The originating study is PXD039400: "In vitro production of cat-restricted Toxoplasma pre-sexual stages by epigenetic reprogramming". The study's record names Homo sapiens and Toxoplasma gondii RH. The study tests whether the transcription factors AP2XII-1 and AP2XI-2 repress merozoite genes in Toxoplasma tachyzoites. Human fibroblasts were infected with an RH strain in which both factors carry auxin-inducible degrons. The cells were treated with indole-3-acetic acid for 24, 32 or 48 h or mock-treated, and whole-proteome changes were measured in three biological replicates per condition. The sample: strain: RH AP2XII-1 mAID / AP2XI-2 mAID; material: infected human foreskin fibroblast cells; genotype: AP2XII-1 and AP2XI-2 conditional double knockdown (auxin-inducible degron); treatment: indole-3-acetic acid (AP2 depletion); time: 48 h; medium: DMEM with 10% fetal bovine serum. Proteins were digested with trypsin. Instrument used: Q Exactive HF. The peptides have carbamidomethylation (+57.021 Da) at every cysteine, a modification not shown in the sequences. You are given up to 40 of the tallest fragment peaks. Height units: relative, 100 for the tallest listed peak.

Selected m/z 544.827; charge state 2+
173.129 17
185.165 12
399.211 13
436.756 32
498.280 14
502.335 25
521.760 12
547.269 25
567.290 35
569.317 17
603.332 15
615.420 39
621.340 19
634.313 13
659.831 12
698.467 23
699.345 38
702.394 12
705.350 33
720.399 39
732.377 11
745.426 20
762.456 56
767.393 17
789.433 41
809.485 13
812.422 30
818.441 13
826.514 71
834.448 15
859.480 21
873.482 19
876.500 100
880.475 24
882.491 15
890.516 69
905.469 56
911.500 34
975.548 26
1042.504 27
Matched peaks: 762.456 -> y7 | 876.500 -> y8 +N | 975.548 -> y9 +V | 745.426 -> y7-NH3 | 859.480 -> y8-NH3 | 812.422 -> b8-NH3 | 185.165 -> a2
Best hit: LVNGNFLAIK
Certainty: 0.90
Modified residues: none
Elemental formula: C51H85N13O13
Protein: Coatomer alpha subunit, putative (BN1205_090650, B9QK32)
Neutral mass: 1087.639 Da